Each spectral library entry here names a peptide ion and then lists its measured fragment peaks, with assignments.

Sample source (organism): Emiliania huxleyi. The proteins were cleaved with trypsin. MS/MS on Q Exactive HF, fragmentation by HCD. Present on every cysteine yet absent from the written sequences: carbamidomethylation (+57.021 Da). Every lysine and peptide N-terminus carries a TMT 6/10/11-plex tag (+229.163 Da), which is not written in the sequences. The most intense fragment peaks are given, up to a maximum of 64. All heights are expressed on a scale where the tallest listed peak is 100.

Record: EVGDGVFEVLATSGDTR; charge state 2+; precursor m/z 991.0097
276.17,100.0% [y2]
230.17,97.9% [cleaved tag]
359.21,60.2% [b1]
630.33,48.9% [b4]
331.22,42.4% [a1]
120.08,32.0% [F immonium]
175.12,30.5% [y1]
376.28,21.8%
458.28,18.3% [b2]
687.35,15.7% [b5]
158.09,14.9% [y1-NH3]
183.15,14.5%
430.29,14.3% [a2]
575.37,13.8%
136.08,12.2%
1062.53,12.1% [b8]
186.15,11.9%
786.42,11.2% [b6]
259.14,10.9% [y2-NH3]
277.12,10.7% [FE internal]
533.28,10.4%
188.16,10.2%
159.09,10.0%
232.14,10.0%
173.15,8.6%
226.08,8.2%
515.30,8.0% [b3]
504.33,7.1%
167.08,7.0%
248.18,6.8%
115.09,6.2%
116.07,6.0%
867.41,5.5%
345.20,5.3%
144.08,5.3%
185.09,5.2%
301.21,5.2%
215.11,5.1%
1406.07,4.8%
112.09,4.7% [R-NH3 immonium]
199.11,4.7%
214.12,4.7%
258.16,4.6% [y2-H2O]
933.49,4.5% [b7]
919.48,4.5% [y9]
1405.94,4.5%
273.21,4.5%
100.05,4.4%
285.16,4.3%
758.42,4.3% [a6]
211.14,4.3%
176.16,4.3%
227.10,4.1%
155.08,3.9%
1405.85,3.9%
707.33,3.6% [y7]
198.09,3.6%
217.12,3.6%
558.35,3.3%
1161.60,2.4% [b9]
229.17,2.4%
358.21,2.4%
1014.47,2.3%
799.45,2.3%
Estimated confidence: 99%

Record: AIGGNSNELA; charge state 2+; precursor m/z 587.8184
230.17,100.0% [cleaved tag]
301.21,42.8% [b1]
414.29,39.9% [b2]
642.38,36.8% [b5]
528.33,33.3% [b4]
471.31,30.8% [b3]
329.24,23.5%
203.14,18.3% [y2]
226.08,17.8%
428.31,17.6%
376.28,15.9%
301.24,15.5%
486.75,15.2%
273.21,14.9% [a1]
356.20,11.4%
386.30,11.2% [a2]
287.19,10.2%
729.41,10.0% [b6]
102.06,9.4% [E immonium]
185.06,9.3%
184.07,9.0%
711.40,8.9% [b6-H2O]
545.36,8.8%
614.38,8.7% [a5]
528.38,8.1%
202.08,8.0%
244.09,7.5%
527.38,7.2%
547.34,7.0%
188.16,6.9%
186.15,6.8%
173.15,6.6%
473.29,6.5%
843.45,6.5% [b7]
248.18,6.5%
197.13,6.4%
175.12,6.4%
657.41,6.2%
176.16,5.8%
972.49,5.5% [b8]
646.41,5.4%
139.05,5.1%
382.20,5.1%
386.26,5.0%
358.27,4.9%
157.06,4.8%
516.30,4.5%
447.31,4.4%
314.10,4.3%
365.21,4.1%
518.35,4.0%
701.41,3.8% [a6]
1020.64,3.6%
115.05,3.6%
944.50,3.5% [a8]
167.05,3.5%
390.71,3.4%
136.04,3.4%
299.10,3.4%
746.48,3.4%
728.45,3.4%
215.14,3.3%
474.24,3.3%
1019.64,3.2%
Estimated confidence: 99%